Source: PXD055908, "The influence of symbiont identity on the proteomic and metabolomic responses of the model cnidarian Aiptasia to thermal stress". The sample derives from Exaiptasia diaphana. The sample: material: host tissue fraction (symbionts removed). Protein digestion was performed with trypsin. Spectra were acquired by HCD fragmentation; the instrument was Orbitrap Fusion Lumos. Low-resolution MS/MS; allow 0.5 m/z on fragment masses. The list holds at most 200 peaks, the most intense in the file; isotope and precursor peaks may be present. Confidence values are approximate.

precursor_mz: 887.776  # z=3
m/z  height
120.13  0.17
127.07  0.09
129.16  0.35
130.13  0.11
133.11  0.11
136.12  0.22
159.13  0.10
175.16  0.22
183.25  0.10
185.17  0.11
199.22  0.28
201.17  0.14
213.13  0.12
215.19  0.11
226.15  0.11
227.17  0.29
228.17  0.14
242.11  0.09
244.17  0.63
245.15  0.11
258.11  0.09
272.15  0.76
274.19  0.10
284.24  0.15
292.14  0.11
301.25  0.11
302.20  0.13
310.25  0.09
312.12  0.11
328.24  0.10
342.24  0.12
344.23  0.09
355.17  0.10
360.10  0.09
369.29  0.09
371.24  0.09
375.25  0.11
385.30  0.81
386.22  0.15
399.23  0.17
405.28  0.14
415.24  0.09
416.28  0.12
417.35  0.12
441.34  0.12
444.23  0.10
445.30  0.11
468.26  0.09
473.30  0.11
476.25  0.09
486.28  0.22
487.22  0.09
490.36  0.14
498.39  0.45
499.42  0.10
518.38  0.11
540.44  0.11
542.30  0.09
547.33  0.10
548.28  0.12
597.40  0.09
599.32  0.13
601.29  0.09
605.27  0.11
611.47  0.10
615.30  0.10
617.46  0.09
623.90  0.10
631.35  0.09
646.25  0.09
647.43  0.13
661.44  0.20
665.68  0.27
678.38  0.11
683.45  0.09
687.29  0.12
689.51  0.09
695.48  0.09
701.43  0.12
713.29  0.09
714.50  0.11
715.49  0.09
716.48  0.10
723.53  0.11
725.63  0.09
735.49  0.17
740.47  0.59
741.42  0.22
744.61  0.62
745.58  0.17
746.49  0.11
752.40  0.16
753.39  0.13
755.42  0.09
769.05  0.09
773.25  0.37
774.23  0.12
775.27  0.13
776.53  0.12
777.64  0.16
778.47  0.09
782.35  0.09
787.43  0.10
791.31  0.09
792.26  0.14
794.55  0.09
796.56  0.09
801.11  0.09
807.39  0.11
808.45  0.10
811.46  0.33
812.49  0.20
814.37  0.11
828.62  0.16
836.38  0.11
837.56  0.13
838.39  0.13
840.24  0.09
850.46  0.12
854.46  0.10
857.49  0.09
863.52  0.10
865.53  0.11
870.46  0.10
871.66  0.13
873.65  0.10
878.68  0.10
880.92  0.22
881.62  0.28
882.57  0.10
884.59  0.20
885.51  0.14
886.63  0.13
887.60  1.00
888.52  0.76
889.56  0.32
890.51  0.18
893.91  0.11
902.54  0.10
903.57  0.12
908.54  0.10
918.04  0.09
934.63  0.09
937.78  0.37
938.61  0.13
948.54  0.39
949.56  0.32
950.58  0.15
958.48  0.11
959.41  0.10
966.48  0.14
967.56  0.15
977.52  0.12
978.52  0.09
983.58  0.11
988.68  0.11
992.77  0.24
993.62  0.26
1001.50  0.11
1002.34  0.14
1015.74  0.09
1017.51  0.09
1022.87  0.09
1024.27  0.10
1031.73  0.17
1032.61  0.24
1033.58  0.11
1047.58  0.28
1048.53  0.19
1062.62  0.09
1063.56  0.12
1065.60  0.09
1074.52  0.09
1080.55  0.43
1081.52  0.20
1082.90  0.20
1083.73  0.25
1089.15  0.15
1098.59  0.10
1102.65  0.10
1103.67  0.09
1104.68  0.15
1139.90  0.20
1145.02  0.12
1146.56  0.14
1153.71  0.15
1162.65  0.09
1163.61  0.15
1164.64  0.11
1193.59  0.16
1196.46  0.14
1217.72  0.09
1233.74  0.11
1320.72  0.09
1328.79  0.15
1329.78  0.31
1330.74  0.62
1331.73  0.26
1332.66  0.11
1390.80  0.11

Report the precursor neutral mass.
2660.306 Da = 3 × (m/z − 1.00728).

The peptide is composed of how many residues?
The peptide is 22 residues long.

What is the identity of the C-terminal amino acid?
Arginine (R).

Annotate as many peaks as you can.
175.16 -> y1 +R, 375.25 -> y3 +AE, 490.36 -> y4 +D, 605.27 -> y5 +D, 752.40 -> y6 +F, 865.53 -> y7 +I, 966.48 -> y8 +T, 1080.55 -> y9 +N, 1193.59 -> y10 +I, 1330.74 -> y11 +H, 665.68 -> y11(2+), 958.48 -> y16(2+), 486.28 -> b4, 599.32 -> b5 +L, 1104.68 -> b9, 1217.72 -> b10 +I, 120.13 -> F immonium, 487.22 -> b4 13C, 1081.52 -> y9 13C

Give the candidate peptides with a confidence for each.
IDKELFEQTINHINTIFDDAER
Reliability: secure

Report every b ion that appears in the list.
b4, b5, b9 and b10.

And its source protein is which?
Ras modification protein ERF4 (A0A913X336), residues 44 to 65.

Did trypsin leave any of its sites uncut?
Yes: after K3 (1 in all).

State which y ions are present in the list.
y1, y3, y4, y5, y6, y7, y8, y9, y10, y11 and y16.